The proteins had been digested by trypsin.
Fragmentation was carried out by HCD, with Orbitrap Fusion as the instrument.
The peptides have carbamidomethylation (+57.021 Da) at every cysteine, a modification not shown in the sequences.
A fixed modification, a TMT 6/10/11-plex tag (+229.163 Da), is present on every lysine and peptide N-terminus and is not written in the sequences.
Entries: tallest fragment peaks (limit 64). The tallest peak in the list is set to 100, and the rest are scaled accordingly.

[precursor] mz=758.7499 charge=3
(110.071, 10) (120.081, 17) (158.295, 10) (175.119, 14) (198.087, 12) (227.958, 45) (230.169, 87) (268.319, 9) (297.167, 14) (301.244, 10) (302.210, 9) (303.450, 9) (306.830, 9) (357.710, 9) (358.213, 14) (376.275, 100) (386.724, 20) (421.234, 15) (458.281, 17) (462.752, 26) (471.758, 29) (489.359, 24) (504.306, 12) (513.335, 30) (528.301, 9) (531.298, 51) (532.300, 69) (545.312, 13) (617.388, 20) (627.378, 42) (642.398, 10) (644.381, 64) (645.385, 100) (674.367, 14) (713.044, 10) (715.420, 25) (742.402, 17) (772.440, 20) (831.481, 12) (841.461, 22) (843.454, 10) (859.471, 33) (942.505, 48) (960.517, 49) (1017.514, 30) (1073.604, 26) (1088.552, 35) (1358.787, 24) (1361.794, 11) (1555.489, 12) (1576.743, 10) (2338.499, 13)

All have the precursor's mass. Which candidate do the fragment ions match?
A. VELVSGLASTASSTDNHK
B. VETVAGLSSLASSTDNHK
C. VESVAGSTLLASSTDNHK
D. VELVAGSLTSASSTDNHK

C, peptide VESVAGSTLLASSTDNHK. b and y ions that find a matching peak: 8 for A, 9 for B, 15 for C and 8 for D.

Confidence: high
Annotation:
ion	m/z
y1	376.275
y2	513.335
y3	627.378
y4	742.402
y5	843.454
y7	1017.514
y8	1088.552
b2	458.281
b3	545.312
b4	644.381
b5	715.420
b6	772.440
b7	859.471
b8	960.517
b9	1073.604
b7-H2O	841.461
b8-H2O	942.505
a1	301.244
a7	831.481
immonium H	110.071
tag ion	230.169